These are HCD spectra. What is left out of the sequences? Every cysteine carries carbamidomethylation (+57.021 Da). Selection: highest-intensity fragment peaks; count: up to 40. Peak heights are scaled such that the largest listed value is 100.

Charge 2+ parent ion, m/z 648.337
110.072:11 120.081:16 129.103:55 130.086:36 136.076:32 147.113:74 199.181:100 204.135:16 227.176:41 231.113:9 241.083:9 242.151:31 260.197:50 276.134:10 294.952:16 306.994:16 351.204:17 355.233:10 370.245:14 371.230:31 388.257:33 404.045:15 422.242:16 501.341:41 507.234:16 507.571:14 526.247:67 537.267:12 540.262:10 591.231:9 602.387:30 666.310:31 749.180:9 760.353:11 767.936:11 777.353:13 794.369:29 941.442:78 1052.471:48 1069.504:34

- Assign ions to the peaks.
  147.113 -> y_1 +K, 204.135 -> y_2 +G, 351.204 -> y_3 +F, 422.242 -> y_4 +A, 537.267 -> y_5 +D, 666.310 -> y_6 +E, 794.369 -> y_7 +Q, 941.442 -> y_8 +F, 1069.504 -> y_9 +Q, 227.176 -> b_2 +LL, 355.233 -> b_3 +Q, 129.103 -> y_1-H2O, 130.086 -> y_1-NH3, 1052.471 -> y_9-NH3, 526.247 -> y_9-H2O²⁺, 199.181 -> a_2, 242.151 -> internal LQ, 276.134 -> internal QF, 120.081 -> F immonium

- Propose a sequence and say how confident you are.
  LLQFQEDAFGK (prob. 99%)